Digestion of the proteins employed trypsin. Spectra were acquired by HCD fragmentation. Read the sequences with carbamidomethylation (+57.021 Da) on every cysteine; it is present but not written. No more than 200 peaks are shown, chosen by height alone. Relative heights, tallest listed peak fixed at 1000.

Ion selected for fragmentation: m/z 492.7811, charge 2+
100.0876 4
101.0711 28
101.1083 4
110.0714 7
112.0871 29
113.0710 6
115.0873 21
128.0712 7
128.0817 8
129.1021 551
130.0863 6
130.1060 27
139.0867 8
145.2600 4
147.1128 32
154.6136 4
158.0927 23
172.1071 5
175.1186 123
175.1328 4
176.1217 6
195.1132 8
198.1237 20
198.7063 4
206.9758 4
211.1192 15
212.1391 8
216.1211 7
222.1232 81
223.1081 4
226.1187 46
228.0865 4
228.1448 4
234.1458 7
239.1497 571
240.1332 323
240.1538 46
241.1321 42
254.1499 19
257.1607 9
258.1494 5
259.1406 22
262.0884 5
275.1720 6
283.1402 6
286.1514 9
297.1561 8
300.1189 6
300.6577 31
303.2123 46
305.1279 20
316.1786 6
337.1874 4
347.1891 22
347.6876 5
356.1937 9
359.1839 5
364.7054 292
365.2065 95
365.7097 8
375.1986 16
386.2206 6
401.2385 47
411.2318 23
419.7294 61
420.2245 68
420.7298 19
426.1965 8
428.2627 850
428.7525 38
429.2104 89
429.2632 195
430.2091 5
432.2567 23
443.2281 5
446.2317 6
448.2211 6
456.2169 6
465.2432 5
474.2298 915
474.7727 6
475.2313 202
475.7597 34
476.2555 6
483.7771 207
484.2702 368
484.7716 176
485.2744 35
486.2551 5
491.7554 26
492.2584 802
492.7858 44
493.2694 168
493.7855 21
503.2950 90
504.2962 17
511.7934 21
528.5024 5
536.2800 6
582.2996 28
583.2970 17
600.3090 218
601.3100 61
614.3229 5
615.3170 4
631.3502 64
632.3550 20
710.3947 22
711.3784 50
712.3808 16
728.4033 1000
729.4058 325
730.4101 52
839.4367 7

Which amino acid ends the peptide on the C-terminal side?
Lysine, i.e. K.

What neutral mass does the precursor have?
983.548 Da, where the mass equals 2 times (m/z − 1.00728).

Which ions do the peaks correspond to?
147.1128 y1 +K, 303.2123 y2 +R, 432.2567 y3 +E, 503.2950 y4 +A, 631.3502 y5 +Q, 316.1786 y5++, 728.4033 y6 +P, 364.7054 y6++, 428.7525 y7++ +K, 257.1607 b2 +QK, 419.7294 b7++, 129.1021 y1-H2O, 130.0863 y1-NH3, 614.3229 y5-NH3, 710.3947 y6-H2O, 711.3784 y6-NH3, 356.1937 y6-NH3++, 239.1497 b2-H2O, 240.1332 b2-NH3, 337.1874 b3-NH3, 465.2432 b4-NH3, 536.2800 b5-NH3, 101.0711 a1, 483.7771 precursor-H2O++, 484.2702 precursor-NH3++, 492.7858 precursor++, 198.1237 int PQ-CO, 226.1187 int PQ, 286.1514 int ER, 297.1561 int PQA, 426.1965 int PQAE, 582.2996 int PQAER, 101.1083 immonium K, 112.0871 immonium R-NH3, 130.1060 y1-H2O 13C, 240.1538 b2-H2O 13C, 365.2065 y6++ 13C, 365.7097 y6++ 13C2, 484.7716 precursor-NH3++ 13C, 485.2744 precursor-NH3++ 13C2, 504.2962 y4 13C, 632.3550 y5 13C, 712.3808 y6-NH3 13C, 729.4058 y6 13C, 730.4101 y6 13C2

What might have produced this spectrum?
1. QKPQAERK (99%)

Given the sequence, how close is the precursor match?
The calculated m/z is 492.7829, so the error is -3.6 ppm.

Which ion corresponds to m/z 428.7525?
The signal at m/z 428.7525 is annotated y7++: the last 7 residues (KPQAERK), charge 2+.

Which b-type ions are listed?
b2 and b7.

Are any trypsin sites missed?
Number missed: 1, directly after R7.